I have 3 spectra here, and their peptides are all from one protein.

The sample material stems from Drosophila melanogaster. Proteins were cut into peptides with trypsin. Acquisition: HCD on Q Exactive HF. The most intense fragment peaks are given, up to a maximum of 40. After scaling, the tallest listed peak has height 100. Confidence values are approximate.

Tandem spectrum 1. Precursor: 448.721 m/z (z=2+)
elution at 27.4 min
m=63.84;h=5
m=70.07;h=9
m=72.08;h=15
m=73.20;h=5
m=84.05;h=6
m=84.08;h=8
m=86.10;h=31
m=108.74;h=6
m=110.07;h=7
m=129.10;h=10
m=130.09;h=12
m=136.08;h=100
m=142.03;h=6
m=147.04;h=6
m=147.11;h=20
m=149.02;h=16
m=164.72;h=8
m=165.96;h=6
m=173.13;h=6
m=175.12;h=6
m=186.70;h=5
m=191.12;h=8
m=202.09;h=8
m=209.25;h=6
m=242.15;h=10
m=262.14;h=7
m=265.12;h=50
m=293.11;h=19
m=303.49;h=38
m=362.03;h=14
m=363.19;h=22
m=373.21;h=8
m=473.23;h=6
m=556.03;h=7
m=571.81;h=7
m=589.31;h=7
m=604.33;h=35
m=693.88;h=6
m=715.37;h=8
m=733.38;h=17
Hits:
- YELQTDK (near certain)
Ions assigned: 84.05 imm(E-H2O), 84.08 imm(K-NH3), 86.10 imm(L/I), 129.10 y1-H2O, 130.09 y1-NH3, 136.08 imm(Y), 147.11 y1, 242.15 int. LQ, 262.14 y2, 265.12 a2, 293.11 b2, 363.19 y3, 473.23 y4-H2O, 604.33 y5, 715.37 y6-H2O, 733.38 y6

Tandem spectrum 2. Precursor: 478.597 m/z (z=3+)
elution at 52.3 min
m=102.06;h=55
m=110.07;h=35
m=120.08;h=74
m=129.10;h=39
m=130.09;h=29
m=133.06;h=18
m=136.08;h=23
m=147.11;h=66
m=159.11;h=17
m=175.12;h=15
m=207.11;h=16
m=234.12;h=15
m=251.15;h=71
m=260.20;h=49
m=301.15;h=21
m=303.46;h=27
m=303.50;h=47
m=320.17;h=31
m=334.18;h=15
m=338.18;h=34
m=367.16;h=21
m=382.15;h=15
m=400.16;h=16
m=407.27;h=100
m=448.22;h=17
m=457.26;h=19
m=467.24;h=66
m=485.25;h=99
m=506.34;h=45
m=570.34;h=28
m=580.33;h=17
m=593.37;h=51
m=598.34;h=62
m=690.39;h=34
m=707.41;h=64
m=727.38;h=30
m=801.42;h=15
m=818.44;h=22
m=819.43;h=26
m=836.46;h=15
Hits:
- LHSFLENSVFLK (near certain)
Ions assigned: 102.06 imm(E), 110.07 imm(H), 120.08 imm(F), 129.10 y1-H2O, 130.09 y1-NH3, 147.11 y1, 234.12 b4-H2O++, 251.15 b2, 260.20 y2, 301.15 int. NSV, 320.17 b3-H2O, 334.18 int. SVF, 338.18 b3, 407.27 y3, 457.26 a4, 467.24 b4-H2O, 485.25 b4, 506.34 y4, 570.34 a5, 580.33 b5-H2O, 593.37 y5, 598.34 b5, 690.39 y6-NH3, 707.41 y6, 727.38 b6, 818.44 y7-H2O, 819.43 y7-NH3, 836.46 y7

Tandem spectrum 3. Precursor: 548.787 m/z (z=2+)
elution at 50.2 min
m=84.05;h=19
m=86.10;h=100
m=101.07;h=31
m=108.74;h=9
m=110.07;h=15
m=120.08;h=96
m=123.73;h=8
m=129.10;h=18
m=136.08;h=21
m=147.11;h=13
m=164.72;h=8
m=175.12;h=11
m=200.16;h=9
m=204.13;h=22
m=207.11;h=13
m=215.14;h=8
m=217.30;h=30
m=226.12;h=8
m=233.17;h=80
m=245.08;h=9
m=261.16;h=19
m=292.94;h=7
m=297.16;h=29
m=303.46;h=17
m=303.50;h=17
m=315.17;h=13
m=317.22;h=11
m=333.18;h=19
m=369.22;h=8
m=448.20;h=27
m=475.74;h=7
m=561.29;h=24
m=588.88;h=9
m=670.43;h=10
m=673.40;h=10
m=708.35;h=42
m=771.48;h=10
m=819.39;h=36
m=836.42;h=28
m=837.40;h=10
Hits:
- FLQFIDEGK (near certain)
Ions assigned: 84.05 imm(E-H2O), 86.10 imm(L/I), 101.07 imm(Q), 120.08 imm(F), 129.10 y1-H2O, 147.11 y1, 204.13 y2, 233.17 a2, 245.08 int. DE, 261.16 b2, 315.17 y3-H2O, 333.18 y3, 448.20 y4, 561.29 y5, 708.35 y6, 819.39 y7-NH3, 836.42 y7

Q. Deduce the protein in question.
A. Sugar phosphate phosphatase (Dmel\CG2921, Q9W298).

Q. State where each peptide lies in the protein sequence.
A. YELQTDK (117-123), LHSFLENSVFLK (168-179), FLQFIDEGK (350-358).

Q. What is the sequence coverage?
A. Coverage = 28/478 residues = 6%.